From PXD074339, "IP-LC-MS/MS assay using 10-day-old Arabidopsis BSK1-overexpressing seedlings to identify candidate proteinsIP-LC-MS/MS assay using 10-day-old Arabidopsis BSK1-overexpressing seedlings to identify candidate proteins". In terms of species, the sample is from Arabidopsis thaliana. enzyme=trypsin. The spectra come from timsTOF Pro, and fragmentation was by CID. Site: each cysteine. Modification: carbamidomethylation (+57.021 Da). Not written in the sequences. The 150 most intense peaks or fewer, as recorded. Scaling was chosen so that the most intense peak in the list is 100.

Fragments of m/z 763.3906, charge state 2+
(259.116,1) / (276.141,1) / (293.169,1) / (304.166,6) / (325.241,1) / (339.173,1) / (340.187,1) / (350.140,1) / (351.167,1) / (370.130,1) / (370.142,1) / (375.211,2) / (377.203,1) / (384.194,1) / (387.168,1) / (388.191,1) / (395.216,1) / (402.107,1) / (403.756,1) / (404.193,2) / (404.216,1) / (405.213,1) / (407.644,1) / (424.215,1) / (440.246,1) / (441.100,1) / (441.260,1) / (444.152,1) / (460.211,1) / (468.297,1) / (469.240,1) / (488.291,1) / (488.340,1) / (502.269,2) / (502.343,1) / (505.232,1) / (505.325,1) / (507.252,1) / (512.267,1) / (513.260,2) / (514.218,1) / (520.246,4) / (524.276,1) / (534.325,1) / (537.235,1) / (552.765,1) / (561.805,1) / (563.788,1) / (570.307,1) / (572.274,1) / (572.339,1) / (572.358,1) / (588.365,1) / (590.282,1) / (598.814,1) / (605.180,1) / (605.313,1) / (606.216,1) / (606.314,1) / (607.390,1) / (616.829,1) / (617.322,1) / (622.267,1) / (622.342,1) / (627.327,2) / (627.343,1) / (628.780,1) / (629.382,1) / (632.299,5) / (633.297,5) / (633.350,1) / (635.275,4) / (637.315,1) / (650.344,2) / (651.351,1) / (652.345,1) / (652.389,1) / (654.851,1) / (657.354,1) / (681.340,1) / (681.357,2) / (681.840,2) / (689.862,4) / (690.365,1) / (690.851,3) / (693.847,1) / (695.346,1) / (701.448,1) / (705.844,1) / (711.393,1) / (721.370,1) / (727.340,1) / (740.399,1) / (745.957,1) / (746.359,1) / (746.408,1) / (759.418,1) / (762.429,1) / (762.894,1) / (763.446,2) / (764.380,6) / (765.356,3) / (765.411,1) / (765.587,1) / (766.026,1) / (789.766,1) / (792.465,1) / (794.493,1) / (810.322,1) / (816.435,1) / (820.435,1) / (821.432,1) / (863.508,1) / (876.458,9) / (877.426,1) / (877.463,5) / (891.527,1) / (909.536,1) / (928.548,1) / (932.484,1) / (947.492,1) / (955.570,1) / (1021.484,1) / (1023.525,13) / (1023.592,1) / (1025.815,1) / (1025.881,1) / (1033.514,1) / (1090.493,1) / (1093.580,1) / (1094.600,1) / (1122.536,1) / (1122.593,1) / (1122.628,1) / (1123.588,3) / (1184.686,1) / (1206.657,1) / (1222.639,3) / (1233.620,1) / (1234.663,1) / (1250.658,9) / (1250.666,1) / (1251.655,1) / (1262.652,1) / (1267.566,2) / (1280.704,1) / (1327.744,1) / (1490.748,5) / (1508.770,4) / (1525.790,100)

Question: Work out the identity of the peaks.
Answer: [(304.17, "y2 +ER"), (520.25, "y4 +TD"), (635.28, "y5 +D"), (876.46, "y7 +LK"), (1023.53, "y8 +F"), (512.27, "y8^2"), (1122.59, "y9 +V"), (561.81, "y9^2"), (1250.66, "y10 +Q"), (689.86, "y11^2 +Q"), (276.14, "b2 +FQ"), (404.19, "b3 +Q"), (650.34, "b5 +VF"), (891.53, "b7 +LK"), (1222.64, "b10 +DTD"), (1233.62, "y10-NH3"), (616.83, "y10-H2O^2"), (617.32, "y10-NH3^2"), (681.36, "y11-NH3^2"), (259.12, "b2-NH3"), (387.17, "b3-NH3"), (746.41, "b6-NH3"), (622.34, "a5"), (1525.79, "precursor"), (375.21, "int(QVF)"), (460.21, "int(KDTD)"), (651.35, "b5 iso1"), (690.37, "y11^2 iso1"), (877.46, "y7 iso1"), (1251.66, "y10 iso1")]

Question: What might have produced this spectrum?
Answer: FQQVFLKDTDER - very strong, 99%